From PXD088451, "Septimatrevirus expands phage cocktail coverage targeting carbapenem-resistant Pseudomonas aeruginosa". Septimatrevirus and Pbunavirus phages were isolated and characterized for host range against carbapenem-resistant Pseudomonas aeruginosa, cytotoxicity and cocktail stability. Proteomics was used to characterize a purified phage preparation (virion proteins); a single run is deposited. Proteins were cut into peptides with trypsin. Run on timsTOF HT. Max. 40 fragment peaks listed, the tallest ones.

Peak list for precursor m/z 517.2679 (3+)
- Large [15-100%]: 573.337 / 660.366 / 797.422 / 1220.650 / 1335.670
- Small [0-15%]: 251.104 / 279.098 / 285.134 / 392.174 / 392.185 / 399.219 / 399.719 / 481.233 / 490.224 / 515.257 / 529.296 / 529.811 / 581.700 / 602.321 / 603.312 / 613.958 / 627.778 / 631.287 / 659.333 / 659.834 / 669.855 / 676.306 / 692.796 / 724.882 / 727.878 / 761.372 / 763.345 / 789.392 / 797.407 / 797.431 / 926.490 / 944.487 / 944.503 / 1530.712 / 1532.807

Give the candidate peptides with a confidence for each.
TLDYLFHSPSLTR 0.90

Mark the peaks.
251.104 internal-DY-CO | 279.098 internal-DY | 285.134 internal-FH | 392.185 internal-LDY | 399.219 y_7++ | 529.296 y_9++ | 573.337 y_5+ | 602.321 y_10-NH3++ | 659.333 y_11-H2O++ | 659.834 y_11-NH3++ | 660.366 y_6+ | 724.882 y_12++ | 797.422 y_7+ | 926.490 y_8-H2O+ | 944.487 y_8+ | 1220.650 y_10+ | 1335.670 y_11+

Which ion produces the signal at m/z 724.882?
That peak, m/z 724.882, is y_12++: the last 12 residues (LDYLFHSPSLTR), charge 2+.

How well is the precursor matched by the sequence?
A theoretical m/z of 517.2718 puts the error at -7.6 ppm.

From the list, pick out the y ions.
y5, y6, y7, y8, y9, y10, y11 and y12.

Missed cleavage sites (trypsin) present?
It has none.